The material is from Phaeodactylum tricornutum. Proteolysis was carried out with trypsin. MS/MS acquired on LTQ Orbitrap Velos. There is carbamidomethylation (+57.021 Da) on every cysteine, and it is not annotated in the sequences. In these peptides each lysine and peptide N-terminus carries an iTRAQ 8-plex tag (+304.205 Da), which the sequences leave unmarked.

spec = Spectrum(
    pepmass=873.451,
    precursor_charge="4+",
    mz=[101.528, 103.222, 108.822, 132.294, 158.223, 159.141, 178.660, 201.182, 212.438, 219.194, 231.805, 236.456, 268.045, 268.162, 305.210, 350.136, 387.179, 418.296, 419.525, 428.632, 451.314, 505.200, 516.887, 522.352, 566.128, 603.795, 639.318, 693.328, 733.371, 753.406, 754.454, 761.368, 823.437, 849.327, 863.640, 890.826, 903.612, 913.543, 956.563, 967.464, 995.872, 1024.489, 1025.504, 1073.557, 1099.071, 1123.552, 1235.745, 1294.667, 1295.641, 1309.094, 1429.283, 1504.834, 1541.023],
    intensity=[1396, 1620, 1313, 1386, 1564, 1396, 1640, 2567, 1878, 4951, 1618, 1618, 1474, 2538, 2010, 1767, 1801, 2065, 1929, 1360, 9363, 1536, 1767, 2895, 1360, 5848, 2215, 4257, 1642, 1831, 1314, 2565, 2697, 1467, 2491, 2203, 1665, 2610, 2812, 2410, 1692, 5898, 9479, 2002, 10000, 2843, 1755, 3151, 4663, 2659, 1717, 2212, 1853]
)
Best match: AFENEAGVTAPLGFYDPLGLVSDGDEAK - low
Fragment annotation: y(18)++ at 1099.07 | y(7) at 1025.50 | y(1) at 451.31 | PLGFYD internal at 693.33 | b(10) at 1294.67 | y(2) at 522.35 | y(5) at 823.44 | y(10)-NH3++ at 639.32 | y(12) at 1504.83 | cleaved tag at 305.21